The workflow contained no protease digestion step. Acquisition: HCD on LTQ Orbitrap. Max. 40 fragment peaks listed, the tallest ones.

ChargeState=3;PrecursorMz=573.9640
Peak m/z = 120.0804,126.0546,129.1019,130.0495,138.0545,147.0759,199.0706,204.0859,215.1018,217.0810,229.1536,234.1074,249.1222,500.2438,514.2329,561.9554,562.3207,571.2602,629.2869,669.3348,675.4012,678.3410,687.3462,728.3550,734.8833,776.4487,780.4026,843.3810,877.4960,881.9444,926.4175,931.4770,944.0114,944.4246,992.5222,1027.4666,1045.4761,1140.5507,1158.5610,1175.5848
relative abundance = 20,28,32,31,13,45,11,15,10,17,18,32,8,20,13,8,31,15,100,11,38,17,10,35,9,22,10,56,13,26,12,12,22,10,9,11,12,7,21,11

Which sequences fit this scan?
DRDLEVDTTLKSLSQ
Probability correct: 99%

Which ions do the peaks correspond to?
b5 at 629.2869, b7 at 843.3810, y1 at 147.0759, y6 at 675.4012, b6 at 728.3550, y2 at 234.1074, y5 at 562.3207, y1-NH3 at 130.0495, y7 at 776.4487, b10 at 1158.5610, b4 at 500.2438, y2-NH3 at 217.0810, b12-H2O 2+ at 678.3410, y8 at 877.4960, b9-H2O 2+ at 514.2329, b9 at 1045.4761, b8-H2O at 926.4175, b9-H2O at 1027.4666, VD internal at 215.1018, b12 2+ at 687.3462, b8 at 944.4246, b13-H2O 2+ at 734.8833, y9 at 992.5222, b10-H2O at 1140.5507